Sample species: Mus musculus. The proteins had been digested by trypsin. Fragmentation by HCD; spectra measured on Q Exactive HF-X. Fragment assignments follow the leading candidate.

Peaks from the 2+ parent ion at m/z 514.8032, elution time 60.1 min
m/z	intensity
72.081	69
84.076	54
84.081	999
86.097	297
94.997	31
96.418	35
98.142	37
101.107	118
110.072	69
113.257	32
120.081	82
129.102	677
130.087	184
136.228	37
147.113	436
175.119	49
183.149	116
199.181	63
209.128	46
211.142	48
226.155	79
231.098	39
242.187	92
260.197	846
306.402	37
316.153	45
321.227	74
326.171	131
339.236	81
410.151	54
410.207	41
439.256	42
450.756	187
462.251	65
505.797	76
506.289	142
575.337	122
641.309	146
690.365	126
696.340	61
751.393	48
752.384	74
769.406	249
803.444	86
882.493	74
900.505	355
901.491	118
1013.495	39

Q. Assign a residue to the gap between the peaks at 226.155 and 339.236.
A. The gap is 113.081, which matches leucine or isoleucine (L/I), residue mass 113.084.

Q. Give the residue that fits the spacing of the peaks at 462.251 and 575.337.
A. With a residue mass of 113.084, leucine or isoleucine (L/I) matches the gap of 113.086.

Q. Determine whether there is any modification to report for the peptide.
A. No, none.

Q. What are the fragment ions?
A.
| m/z | ion |
|---|---|
| 147.113 | y1 |
| 260.197 | y2 |
| 462.251 | y4 |
| 575.337 | y5 |
| 690.365 | y6 |
| 803.444 | y7 |
| 900.505 | y8 |
| 450.756 | y8²⁺ |
| 226.155 | b2 |
| 339.236 | b3 |
| 769.406 | b7 |
| 882.493 | b8 |
| 129.102 | y1-H2O |
| 130.087 | y1-NH3 |
| 242.187 | y2-H2O |
| 209.128 | b2-NH3 |
| 321.227 | b3-H2O |
| 751.393 | b7-H2O |
| 752.384 | b7-NH3 |
| 101.107 | a1 |
| 505.797 | p-H2O²⁺ |
| 506.289 | p-NH3²⁺ |
| 183.149 | int(PI-CO) |
| 211.142 | int(PI) |
| 326.171 | int(PID) |
| 439.256 | int(PIDL) |
| 641.309 | int(PIDLSD) |
| 84.081 | immonium K-NH3 |
| 86.097 | immonium L/I |

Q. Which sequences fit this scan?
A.
1. KPIDLSDLK (firm)

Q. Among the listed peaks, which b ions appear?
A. b2, b3, b7 and b8.

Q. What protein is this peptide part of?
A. Mapk-regulated corepressor-interacting protein 1 (Mcrip1, Q3UGS4), residues 79 to 87.

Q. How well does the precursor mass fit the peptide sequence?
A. Theory gives m/z 514.8030; the error is then +0.5 ppm.